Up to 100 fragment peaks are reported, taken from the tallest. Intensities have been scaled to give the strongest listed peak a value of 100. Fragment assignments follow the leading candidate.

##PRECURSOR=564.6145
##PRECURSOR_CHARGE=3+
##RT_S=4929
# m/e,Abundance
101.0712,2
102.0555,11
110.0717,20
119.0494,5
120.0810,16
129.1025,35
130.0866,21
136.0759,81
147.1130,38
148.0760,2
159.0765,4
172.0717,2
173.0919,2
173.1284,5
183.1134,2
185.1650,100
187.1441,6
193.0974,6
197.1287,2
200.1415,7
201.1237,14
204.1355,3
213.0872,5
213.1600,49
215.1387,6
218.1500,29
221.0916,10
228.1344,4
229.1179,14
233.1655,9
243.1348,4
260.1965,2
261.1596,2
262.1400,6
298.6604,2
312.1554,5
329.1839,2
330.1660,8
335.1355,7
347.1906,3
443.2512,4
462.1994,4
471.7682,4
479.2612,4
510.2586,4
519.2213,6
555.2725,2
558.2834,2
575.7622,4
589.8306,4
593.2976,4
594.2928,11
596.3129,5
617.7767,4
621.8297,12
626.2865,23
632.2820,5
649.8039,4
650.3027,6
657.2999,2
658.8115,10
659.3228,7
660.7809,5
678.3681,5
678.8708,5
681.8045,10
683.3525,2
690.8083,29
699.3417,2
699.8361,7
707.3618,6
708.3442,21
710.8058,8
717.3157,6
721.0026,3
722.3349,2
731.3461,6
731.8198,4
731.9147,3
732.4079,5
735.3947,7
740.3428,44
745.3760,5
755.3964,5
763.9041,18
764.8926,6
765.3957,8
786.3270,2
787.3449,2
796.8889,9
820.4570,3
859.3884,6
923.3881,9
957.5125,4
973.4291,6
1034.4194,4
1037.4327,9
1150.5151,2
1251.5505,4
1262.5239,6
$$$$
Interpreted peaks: 147.11 = y1 +K, 218.15 = y2 +A, 347.19 = y3 +E, 510.26 = y4 +Y, 657.30 = y5 +M[+15.9949], 786.33 = y6 +E, 923.39 = y7 +H, 462.20 = y7^2+, 1037.43 = y8 +N, 519.22 = y8^2+, 1150.52 = y9 +L, 575.76 = y9^2+, 1251.55 = y10 +T, 626.29 = y10^2+, 690.81 = y11^2+ +E, 740.34 = y12^2+ +V, 796.89 = y13^2+ +L, 213.16 = b2 +VL, 129.10 = y1-H2O, 130.09 = y1-NH3, 201.12 = y2-NH3, 329.18 = y3-H2O, 330.17 = y3-NH3, 722.33 = y6-CH4SO, 859.39 = y7-CH4SO, 617.78 = y10-NH3^2+, 658.81 = y11-CH4SO^2+, 681.80 = y11-H2O^2+, 708.34 = y12-CH4SO^2+, 731.35 = y12-H2O^2+, 731.82 = y12-NH3^2+, 185.17 = a2, 187.14 = internal TL-CO, 197.13 = internal TL-H2O, 215.14 = internal TL, 228.13 = internal LN, 229.12 = internal VE, 443.25 = internal LVET, 102.06 = imm(E), 110.07 = imm(H), 136.08 = imm(Y)
Best match: VLVETLNHEM[+15.9949]YEAK [99%]
Modified residues: oxidation on M10 | Monoisotopic mass: 1690.8236 Da | Precursor mass error: -1.2 ppm | Share of listed intensity explained: 68% | Cleavages seen: 13 of 13 | Protein match: Amine oxidase [flavin-containing] B (MAOB, P27338) | Protein positions: 245-258 | Species: Homo sapiens | Order not fixed by the main ion series: none

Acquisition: The sample derives from Homo sapiens. Sample conditions: method: Q Exactive, LC-MS/MS. Fragmentation type: HCD.